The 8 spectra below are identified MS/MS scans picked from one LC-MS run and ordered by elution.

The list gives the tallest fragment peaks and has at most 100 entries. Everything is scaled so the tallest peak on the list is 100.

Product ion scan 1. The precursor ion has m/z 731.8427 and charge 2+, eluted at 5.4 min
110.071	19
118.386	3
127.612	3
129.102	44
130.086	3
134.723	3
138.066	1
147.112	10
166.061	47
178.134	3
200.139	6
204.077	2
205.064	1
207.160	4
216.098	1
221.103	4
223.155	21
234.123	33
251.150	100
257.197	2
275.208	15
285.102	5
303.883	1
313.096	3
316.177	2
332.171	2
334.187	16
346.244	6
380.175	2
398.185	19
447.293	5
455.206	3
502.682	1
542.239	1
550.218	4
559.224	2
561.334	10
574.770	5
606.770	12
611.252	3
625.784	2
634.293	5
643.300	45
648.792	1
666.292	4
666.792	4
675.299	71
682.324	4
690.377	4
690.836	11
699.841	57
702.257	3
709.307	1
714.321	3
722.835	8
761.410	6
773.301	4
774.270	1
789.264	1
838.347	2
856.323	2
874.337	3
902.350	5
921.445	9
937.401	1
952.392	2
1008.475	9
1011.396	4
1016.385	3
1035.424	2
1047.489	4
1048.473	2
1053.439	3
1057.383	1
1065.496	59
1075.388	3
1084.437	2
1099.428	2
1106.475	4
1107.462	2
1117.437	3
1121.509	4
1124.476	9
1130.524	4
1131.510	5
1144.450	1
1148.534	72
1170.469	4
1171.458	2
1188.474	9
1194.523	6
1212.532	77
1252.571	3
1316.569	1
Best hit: IHM(ox)GSC(cam)AENTAKK
Conf.: 0.99
Assignments:
ion	m/z
imm. H	110.071
y1-H2O+	129.102
y1-NH3+	130.086
y1+	147.112
internal AK	200.139
internal M(ox)G	205.064
internal NT	216.098
a2+	223.155
b2+	251.150
y2-H2O+	257.197
y2+	275.208
internal HM(ox)	285.102
b3-CH4SO+	334.187
y3+	346.244
b3-H2O+	380.175
b3+	398.185
y4+	447.293
b4+	455.206
b5+	542.239
b10-H2O++	550.218
b10++	559.224
y5+	561.334
y11-CH4SO++	574.770
y11++	606.770
y12-CH4SO++	643.300
y12-H2O++	666.292
y12-NH3++	666.792
y12++	675.299
y6+	690.377
parent-CH4SO++	699.841
b7-CH4SO+	709.307
parent-H2O++	722.835
y7+	761.410
b7+	773.301
b8-CH4SO+	838.347
b8+	902.350
y8+	921.445
b9-CH4SO+	952.392
y9+	1008.475
b9+	1016.385
y10-H2O+	1047.489
y10-NH3+	1048.473
b10-CH4SO+	1053.439
y10+	1065.496
b10-H2O+	1099.428
b10+	1117.437
b11-CH4SO+	1124.476
y11-CH4SO+	1148.534
b11-H2O+	1170.469
b11-NH3+	1171.458
b11+	1188.474
y11-H2O+	1194.523
y11+	1212.532
b12-CH4SO+	1252.571
b12+	1316.569

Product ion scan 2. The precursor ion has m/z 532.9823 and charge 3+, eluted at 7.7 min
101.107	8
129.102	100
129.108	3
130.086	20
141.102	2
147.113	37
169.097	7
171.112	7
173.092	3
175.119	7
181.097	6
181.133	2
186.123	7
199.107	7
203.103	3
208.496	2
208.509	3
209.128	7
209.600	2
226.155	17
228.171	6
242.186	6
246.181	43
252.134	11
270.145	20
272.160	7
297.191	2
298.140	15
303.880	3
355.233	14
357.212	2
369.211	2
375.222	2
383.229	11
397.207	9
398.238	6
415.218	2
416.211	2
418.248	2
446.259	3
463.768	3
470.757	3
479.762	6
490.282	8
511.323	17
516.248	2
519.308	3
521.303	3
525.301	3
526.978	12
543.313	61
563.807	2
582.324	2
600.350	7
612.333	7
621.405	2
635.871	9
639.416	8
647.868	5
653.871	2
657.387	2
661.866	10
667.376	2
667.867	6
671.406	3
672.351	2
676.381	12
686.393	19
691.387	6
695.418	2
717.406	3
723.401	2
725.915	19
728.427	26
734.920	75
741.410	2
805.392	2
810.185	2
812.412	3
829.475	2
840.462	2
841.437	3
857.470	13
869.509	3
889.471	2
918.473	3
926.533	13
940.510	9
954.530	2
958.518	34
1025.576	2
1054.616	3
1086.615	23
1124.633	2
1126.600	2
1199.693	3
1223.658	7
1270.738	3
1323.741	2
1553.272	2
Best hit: KPTAIKTEGKPAEVK
Conf.: 0.99
Assignments:
ion	m/z
a1+	101.107
y1-H2O+	129.102
y1-NH3+	130.086
internal PA-CO	141.102
y1+	147.113
internal PA	169.097
internal PT-CO	171.112
internal TA	173.092
internal PT-H2O	181.097
internal GK	186.123
internal PT	199.107
b2-NH3+	209.128
b2+	226.155
y2-H2O+	228.171
internal IK	242.186
y2+	246.181
internal PTA-H2O	252.134
internal PTA	270.145
y5++	272.160
internal KPA	297.191
internal PAE	298.140
y3-H2O+	357.212
y3+	375.222
internal PTAI	383.229
internal PAEV	397.207
b4+	398.238
internal KTEG	416.211
y4+	446.259
b9++	463.768
y9-H2O++	470.757
y9++	479.762
y14+++	490.282
b5+	511.323
y5-H2O+	525.301
parent-H2O+++	526.978
y5+	543.313
y11++	600.350
b6-H2O+	621.405
y12++	635.871
b6+	639.416
b13-H2O++	667.376
b13-NH3++	667.867
y6+	671.406
b13++	676.381
y13++	686.393
b14-NH3++	717.406
b14++	725.915
y7+	728.427
y14++	734.920
y8+	857.470
b8+	869.509
b9+	926.533
y9-H2O+	940.510
y9+	958.518
b10+	1054.616
y10+	1086.615
y11+	1199.693
y12+	1270.738

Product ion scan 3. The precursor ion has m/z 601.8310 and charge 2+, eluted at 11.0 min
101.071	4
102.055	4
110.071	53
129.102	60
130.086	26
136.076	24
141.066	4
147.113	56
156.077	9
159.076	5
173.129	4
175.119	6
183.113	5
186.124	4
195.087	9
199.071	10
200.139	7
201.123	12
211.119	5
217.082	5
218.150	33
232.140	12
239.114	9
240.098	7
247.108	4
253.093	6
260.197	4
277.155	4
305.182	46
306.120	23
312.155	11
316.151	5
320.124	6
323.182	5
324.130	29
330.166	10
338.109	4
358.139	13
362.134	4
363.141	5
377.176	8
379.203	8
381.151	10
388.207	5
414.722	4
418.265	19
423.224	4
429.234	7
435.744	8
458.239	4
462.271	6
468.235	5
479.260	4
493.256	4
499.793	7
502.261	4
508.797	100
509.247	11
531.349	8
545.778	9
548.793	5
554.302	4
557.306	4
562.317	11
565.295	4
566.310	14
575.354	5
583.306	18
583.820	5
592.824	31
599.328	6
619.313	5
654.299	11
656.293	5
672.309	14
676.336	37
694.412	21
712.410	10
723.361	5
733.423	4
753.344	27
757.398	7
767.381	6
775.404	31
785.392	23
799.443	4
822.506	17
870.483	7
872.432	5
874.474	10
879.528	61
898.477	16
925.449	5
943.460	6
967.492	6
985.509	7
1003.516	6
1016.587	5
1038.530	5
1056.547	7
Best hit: ADHGKYIISAK
Conf.: 0.99
Assignments:
ion	m/z
imm. H	110.071
y1-H2O+	129.102
y1-NH3+	130.086
imm. Y	136.076
y1+	147.113
a2+	159.076
internal GK	186.124
internal HG	195.087
y2-H2O+	200.139
y2-NH3+	201.123
y2+	218.150
internal DH	253.093
internal YI	277.155
y3+	305.182
b3-H2O+	306.120
internal HGK	323.182
b3+	324.130
b4-H2O+	363.141
b4+	381.151
y4+	418.265
internal GKYI	462.271
b9++	493.256
y9-H2O++	499.793
y9++	508.797
b5+	509.247
y5+	531.349
y10-H2O++	557.306
y10++	566.310
parent-H2O++	592.824
b6-H2O+	654.299
b6+	672.309
y6+	694.412
a7+	757.398
b7-H2O+	767.381
b7+	785.392
y7+	822.506
a8+	870.483
y8+	879.528
b8+	898.477
b9-H2O+	967.492
b9+	985.509
y9+	1016.587
b10-H2O+	1038.530
b10+	1056.547

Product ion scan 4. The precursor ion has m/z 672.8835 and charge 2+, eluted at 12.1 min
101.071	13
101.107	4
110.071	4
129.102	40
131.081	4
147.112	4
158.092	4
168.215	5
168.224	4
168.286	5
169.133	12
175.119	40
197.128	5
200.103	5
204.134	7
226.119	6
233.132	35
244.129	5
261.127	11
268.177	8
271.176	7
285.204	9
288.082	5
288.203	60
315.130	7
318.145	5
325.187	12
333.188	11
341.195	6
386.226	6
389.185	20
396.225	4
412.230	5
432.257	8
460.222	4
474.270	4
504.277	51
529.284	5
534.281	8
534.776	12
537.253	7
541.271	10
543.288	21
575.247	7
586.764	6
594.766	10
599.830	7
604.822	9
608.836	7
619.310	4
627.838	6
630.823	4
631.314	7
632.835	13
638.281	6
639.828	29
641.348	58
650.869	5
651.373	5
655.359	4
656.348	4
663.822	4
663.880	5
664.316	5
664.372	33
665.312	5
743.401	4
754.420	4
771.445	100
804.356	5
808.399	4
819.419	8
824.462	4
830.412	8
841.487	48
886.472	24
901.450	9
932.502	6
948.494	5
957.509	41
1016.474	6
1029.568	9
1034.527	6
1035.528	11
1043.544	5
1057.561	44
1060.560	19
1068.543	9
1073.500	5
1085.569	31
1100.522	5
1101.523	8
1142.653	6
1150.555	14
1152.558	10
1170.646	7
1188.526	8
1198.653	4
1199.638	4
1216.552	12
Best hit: KRQITVDSEIR
Conf.: 0.99
Assignments:
ion	m/z
imm. Q	101.071
a1+	101.107
y1-NH3+	158.092
y1+	175.119
b2-NH3+	268.177
y2-NH3+	271.176
b2+	285.204
y2+	288.203
y4+	504.277
b9++	529.284
y10-H2O++	599.830
y10++	608.836
y5+	619.310
parent-H2O++	663.880
parent-NH3++	664.372
y7+	819.419
b7-NH3+	824.462
b7+	841.487
y8+	932.502
a9+	1029.568
y9-NH3+	1043.544
b9+	1057.561
y9+	1060.560
a10+	1142.653
b10+	1170.646
y10-H2O+	1198.653
y10-NH3+	1199.638
Another precursor seems to contribute: M(ox)LQADPNKVSAR, charge 2, m/z 673.35; its peaks: b2+ 261.127, y3+ 333.188, b3+ 389.185, y4+ 432.257, b4+ 460.222, b5+ 575.247, y7+ 771.445, y8+ 886.472, y9+ 957.509, y10+ 1085.569

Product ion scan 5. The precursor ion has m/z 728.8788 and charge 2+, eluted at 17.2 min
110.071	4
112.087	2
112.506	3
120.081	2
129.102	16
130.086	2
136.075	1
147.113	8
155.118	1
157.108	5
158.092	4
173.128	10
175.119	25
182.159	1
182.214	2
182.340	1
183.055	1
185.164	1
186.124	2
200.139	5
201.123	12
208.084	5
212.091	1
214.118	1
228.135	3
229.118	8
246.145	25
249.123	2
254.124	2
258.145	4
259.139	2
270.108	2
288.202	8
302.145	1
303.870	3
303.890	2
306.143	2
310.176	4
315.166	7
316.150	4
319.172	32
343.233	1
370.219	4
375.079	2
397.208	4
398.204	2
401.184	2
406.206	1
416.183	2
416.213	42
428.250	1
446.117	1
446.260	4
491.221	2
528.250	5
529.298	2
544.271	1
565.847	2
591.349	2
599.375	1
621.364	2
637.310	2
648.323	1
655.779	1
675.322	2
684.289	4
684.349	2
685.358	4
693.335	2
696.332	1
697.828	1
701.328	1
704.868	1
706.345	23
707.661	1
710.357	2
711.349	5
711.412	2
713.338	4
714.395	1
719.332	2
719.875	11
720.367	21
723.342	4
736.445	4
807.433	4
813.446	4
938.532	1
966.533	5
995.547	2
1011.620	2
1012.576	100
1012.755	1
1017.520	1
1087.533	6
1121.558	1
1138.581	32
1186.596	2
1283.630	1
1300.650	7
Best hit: RNVPVGITEGDGSR
Conf.: 0.99
Assignments:
ion	m/z
imm. R-NH3	112.087
y1-H2O+	157.108
y1-NH3+	158.092
y1+	175.119
b2-NH3+	254.124
y3-NH3+	302.145
y3+	319.172
b3+	370.219
y4-H2O+	416.183
y5+	491.221
y11++	544.271
parent-H2O++	719.875
parent-NH3++	720.367
b7+	736.445
b9+	966.533
y11+	1087.533
b11-NH3+	1121.558
b11+	1138.581
y12+	1186.596
y13-NH3+	1283.630
y13+	1300.650

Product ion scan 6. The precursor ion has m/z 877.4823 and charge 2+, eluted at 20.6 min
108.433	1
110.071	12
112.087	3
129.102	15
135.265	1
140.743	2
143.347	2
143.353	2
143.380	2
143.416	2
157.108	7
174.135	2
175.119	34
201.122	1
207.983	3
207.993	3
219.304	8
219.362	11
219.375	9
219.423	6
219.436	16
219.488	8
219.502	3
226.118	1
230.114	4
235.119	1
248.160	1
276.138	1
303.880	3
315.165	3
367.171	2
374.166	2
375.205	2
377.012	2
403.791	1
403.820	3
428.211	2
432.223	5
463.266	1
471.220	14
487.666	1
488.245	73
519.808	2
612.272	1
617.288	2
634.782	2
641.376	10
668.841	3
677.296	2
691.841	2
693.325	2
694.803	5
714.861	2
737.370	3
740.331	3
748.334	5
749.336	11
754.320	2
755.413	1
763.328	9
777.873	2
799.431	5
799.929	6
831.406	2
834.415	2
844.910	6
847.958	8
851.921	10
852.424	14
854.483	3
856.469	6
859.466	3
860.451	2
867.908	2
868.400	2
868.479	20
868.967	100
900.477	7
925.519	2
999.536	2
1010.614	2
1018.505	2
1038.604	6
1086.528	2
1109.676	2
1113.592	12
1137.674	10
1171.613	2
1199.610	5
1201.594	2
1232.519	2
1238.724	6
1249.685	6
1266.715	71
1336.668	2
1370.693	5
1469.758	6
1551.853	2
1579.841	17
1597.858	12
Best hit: RKVGAENVAIVEPSER
Conf.: 0.99
Assignments:
ion	m/z
imm. R-NH3	112.087
y1-H2O+	157.108
y1+	175.119
y3-NH3+	374.166
b9++	463.266
y4-NH3+	471.220
y4+	488.245
b10++	519.808
y5+	617.288
b6+	641.376
b7+	755.413
y15++	799.431
y15++ M+1	799.929
b8+	854.483
parent-H2O++	868.479
parent-NH3++	868.967
y8+	900.477
b9+	925.519
a10+	1010.614
b10+	1038.604
a11+	1109.676
y10+	1113.592
b11+	1137.674
a12+	1238.724
b12-NH3+	1249.685
b12+	1266.715
y13+	1370.693
y14+	1469.758
a15+	1551.853
b15+	1579.841
y15+	1597.858

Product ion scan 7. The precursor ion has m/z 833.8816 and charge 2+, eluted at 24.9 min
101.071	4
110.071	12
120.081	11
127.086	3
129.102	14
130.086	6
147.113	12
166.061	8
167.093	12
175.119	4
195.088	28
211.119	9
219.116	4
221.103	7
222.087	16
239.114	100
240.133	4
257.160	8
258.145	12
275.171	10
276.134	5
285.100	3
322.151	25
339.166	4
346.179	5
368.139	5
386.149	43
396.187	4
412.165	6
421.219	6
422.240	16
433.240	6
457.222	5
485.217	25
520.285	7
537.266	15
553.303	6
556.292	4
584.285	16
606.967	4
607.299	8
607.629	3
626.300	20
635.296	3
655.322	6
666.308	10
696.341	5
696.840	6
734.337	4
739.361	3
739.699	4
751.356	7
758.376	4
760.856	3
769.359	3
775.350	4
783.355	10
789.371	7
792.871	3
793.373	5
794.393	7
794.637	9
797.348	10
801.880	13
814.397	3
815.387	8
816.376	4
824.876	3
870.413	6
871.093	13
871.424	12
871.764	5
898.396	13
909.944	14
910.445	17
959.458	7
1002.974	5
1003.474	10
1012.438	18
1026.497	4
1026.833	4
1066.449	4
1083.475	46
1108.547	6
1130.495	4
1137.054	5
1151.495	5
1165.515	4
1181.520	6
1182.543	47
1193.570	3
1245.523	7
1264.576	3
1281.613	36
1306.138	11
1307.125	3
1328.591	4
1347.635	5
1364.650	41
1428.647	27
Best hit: THM(ox)VVANTMEDFQK
Conf.: 0.99
Assignments:
ion	m/z
imm. Q	101.071
imm. H	110.071
imm. F	120.081
y1-H2O+	129.102
y1-NH3+	130.086
y1+	147.113
a2+	211.119
b2-H2O+	221.103
b2+	239.114
y2-H2O+	257.160
y2-NH3+	258.145
y2+	275.171
internal FQ	276.134
internal HM(ox)	285.100
b3-CH4SO+	322.151
internal M(ox)VV	346.179
b3-H2O+	368.139
b3+	386.149
b4-CH4SO+	421.219
y3+	422.240
a4+	457.222
b4+	485.217
b5-CH4SO+	520.285
y4+	537.266
a5+	556.292
b5+	584.285
b6+	655.322
y5+	666.308
b7-H2O+	751.356
b7+	769.359
y13++	783.355
y6+	797.348
parent-CH4SO++	801.880
parent-H2O++	824.876
b8+	870.413
y7+	898.396
y8+	1012.438
y9-NH3+	1066.449
y9+	1083.475
b10+	1130.495
y10-NH3+	1165.515
b11-CH4SO+	1181.520
y10+	1182.543
b11+	1245.523
y11-NH3+	1264.576
y11+	1281.613
b12-CH4SO+	1328.591
y12-CH4SO+	1364.650
y12+	1428.647

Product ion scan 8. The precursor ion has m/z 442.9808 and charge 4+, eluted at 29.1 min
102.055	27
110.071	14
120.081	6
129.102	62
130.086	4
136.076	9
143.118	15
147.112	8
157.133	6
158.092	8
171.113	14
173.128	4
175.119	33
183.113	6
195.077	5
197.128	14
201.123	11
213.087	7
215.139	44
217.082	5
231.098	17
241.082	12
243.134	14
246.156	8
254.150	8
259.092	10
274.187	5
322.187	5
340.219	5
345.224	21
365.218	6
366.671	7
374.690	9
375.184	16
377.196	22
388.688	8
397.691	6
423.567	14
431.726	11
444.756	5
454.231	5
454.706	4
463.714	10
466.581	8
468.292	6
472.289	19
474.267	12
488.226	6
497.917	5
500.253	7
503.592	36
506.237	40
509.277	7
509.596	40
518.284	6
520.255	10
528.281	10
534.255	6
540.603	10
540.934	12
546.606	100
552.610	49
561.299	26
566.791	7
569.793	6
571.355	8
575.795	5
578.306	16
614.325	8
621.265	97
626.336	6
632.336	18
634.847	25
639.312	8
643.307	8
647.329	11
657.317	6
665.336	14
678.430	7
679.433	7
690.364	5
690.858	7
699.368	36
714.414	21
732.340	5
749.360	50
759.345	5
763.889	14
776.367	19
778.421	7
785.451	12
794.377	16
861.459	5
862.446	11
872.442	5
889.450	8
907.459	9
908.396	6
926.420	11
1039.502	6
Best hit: LEEEIRHLKDEMAR
Conf.: 0.99
Assignments:
ion	m/z
imm. E	102.055
imm. H	110.071
y1-NH3+	158.092
y1+	175.119
a2+	215.139
internal EE-CO	231.098
internal EE-H2O	241.082
b2+	243.134
y2+	246.156
internal EE	259.092
y6-NH3++	366.671
y6++	375.184
y3+	377.196
y10+++	423.567
y7++	431.726
b7++	454.231
y11+++	466.581
y4-H2O+	488.226
y8++	500.253
y4+	506.237
y12+++	509.596
y13+++	552.610
y9-NH3++	569.793
y9++	578.306
y5+	621.265
y10-NH3++	626.336
b10++	632.336
y10++	634.847
y11-H2O++	690.364
y11-NH3++	690.858
y11++	699.368
y6-NH3+	732.340
y6+	749.360
y12++	763.889
y7+	862.446
b7-H2O+	889.450
b7+	907.459

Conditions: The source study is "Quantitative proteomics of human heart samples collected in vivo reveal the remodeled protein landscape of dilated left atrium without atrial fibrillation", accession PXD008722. Taxon: Homo sapiens. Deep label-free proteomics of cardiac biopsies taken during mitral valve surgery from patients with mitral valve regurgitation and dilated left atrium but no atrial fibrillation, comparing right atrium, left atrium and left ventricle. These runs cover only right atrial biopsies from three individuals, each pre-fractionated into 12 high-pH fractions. Sample details: material: right atrium biopsy; clinical group: mitral valve regurgitation; fraction: 9. Enzyme: trypsin. Mass spectrometer Q Exactive, fragmentation HCD.